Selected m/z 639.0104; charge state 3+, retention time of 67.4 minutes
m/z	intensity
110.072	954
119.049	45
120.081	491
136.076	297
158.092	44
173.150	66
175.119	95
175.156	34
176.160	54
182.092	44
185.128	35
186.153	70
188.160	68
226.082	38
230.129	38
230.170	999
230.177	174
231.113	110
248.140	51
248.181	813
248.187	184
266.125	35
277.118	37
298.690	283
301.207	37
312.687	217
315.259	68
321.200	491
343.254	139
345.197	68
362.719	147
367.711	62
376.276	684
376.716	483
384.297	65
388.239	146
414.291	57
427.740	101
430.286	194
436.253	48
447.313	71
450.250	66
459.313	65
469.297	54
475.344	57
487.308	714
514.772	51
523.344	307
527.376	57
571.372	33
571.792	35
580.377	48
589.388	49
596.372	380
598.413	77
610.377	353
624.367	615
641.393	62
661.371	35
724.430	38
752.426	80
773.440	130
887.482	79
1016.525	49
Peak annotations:
y(1) +K[+229.1629] 376.276
y(2) +F 523.344
y(3) +S 610.377
y(4) +Y 773.440
y(5) +N 887.482
y(6) +E 1016.525
b(1) +[+229.1629]-L 343.254
b(2) +S 430.286
b(3) +G 487.308
b(4) +H 624.367
b(4)^2 312.687
b(5) +Q 752.426
b(5)^2 376.716
b(6)^2 +F 450.250
b(7)^2 +E 514.772
b(8)^2 +N 571.792
b(3)-18 469.297
b(5)-18^2 367.711
a(1) 315.259
a(3) 459.313
a(4) 596.372
a(5) 724.430
internal HQ 266.125
internal FE 277.118
imm H 110.072
imm F 120.081
imm Y 136.076
cleaved tag 230.170
Proposed sequence: [+229.1629]-LSGHQFENYSFK[+229.1629]
Est. probability: 99%
Mods: a TMT 6/10/11-plex tag on the N-terminus and a TMT 6/10/11-plex tag on K12; Elemental formula: C83[13C]8H133N19[15N]2O24; Theoretical neutral mass: 1914.0041 Da; Mass error: +2.7 ppm; Intensity explained: 66%; Bond coverage: 11 of 11; From protein: Insulin-like growth factor 2 mRNA-binding protein 2 (IGF2BP2, Q9Y6M1); Residues: 140-151; Protein's organism: Homo sapiens; Observed mass: 1914.009 Da

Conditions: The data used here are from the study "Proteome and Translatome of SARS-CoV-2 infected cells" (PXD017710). This sample is of Homo sapiens origin. Experimental condition: run type: fraction series; material: cells; fraction: 6. Digestion protease: trypsin. The fragmentation method was HCD, and the measurements were made on Q Exactive HF.